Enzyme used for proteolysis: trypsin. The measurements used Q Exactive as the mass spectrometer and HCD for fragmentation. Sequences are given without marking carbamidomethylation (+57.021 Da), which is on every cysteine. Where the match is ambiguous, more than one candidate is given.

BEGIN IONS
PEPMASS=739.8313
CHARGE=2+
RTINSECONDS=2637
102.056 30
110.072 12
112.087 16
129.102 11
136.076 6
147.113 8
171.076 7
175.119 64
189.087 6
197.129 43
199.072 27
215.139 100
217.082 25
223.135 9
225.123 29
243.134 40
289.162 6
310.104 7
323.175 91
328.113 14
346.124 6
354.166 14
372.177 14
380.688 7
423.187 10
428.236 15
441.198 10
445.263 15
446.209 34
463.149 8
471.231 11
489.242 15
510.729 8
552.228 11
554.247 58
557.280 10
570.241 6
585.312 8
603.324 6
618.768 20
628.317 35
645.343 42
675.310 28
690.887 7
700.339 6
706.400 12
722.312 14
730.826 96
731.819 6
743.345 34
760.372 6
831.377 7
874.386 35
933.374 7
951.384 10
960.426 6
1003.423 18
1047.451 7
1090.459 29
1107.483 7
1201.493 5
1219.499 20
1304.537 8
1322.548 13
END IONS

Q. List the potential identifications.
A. ELESEMDAENRR 99%

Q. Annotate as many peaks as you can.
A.
  102.056 a1
  112.087 immonium R-NH3
  175.119 y1
  189.087 internal-ES-CO
  199.072 internal-ES-H2O
  215.139 a2
  217.082 internal-ES
  225.123 b2-H2O
  243.134 b2
  328.113 internal-ESE-H2O
  346.124 internal-ESE
  354.166 b3-H2O
  372.177 b3
  380.688 y6²⁺
  428.236 y3-NH3
  441.198 b4-H2O
  445.263 y3
  446.209 y7²⁺
  463.149 internal-SEMD
  471.231 internal-AENR
  510.729 y8²⁺
  554.247 y9²⁺
  557.280 y4-NH3
  570.241 b5-H2O
  618.768 y10²⁺
  628.317 y5-NH3
  645.343 y5
  675.310 y11²⁺
  730.826 parent-H2O²⁺
  743.345 y6-NH3
  760.372 y6
  874.386 y7-NH3
  1003.423 y8-NH3
  1090.459 y9-NH3
  1107.483 y9
  1219.499 y10-NH3
  1304.537 b11

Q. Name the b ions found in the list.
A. b2, b3 and b11.

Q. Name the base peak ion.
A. Assignment for m/z 215.139: a2, i.e. the first 2 residues (EL), charge 1+, minus CO.

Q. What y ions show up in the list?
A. y1, y3, y5, y6, y7, y8, y9, y10 and y11.